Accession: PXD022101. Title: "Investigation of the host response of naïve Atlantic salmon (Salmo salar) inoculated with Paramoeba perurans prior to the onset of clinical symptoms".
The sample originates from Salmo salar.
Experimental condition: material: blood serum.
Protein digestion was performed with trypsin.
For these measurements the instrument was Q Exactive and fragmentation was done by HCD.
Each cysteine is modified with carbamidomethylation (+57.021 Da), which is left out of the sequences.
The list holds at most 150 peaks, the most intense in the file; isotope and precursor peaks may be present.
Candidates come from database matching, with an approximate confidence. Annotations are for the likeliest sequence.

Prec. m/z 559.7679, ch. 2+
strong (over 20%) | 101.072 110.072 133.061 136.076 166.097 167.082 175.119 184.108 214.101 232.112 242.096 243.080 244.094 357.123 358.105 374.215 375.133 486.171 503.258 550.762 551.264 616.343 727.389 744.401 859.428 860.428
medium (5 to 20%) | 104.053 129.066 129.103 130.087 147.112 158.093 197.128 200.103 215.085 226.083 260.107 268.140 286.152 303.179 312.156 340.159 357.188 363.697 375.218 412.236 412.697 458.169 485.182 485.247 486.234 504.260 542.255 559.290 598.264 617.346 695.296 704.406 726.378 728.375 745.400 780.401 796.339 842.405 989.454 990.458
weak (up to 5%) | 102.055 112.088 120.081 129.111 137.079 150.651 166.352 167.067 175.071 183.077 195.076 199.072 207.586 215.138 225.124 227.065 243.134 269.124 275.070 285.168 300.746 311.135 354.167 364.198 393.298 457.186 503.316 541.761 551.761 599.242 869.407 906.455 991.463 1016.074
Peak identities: 101.072: a1, 102.055: Imm-E, 104.053: Imm-M, 112.088: Imm-R-NH3, 158.093: y1-NH3, 175.119: y1, 200.103: int. AQ, 215.138: int. LE-CO, 225.124: int. LE-H2O, 232.112: a2, 242.096: b2-H2O, 243.080: b2-NH3, 243.134: int. LE, 244.094: int. DQ, 260.107: b2, 285.168: y2-H2O, 286.152: y2-NH3, 303.179: y2, 357.123: b3-H2O, 357.188: y3-NH3, 358.105: b3-NH3, 363.697: y6-H2O++, 364.198: y6-H2O++ 13C, 374.215: y3, 375.133: b3, 375.218: y3 13C, 485.182: b4-H2O, 485.247: y4-H2O, 486.171: b4-NH3, 486.234: y4-NH3, 503.258: y4, 504.260: y4 13C, 550.762: precursor-H2O++, 551.264: precursor-H2O++ 13C, 551.761: precursor-H2O++ 13C2, 598.264: b5-H2O, 616.343: y5, 617.346: y5 13C, 744.401: y6, 745.400: y6 13C, 842.405: y7-NH3, 859.428: y7, 860.428: y7 13C
Candidate sequences:
1) QMDQLEAQR	0.99
Calculated mass: 1117.5186 Da; Intensity explained: 62%; Backbone bonds with an ion: 7 of 8; Organism: Salmo salar; Measured neutral mass: 1117.521 Da; Residues the ladder does not order: Q1-M2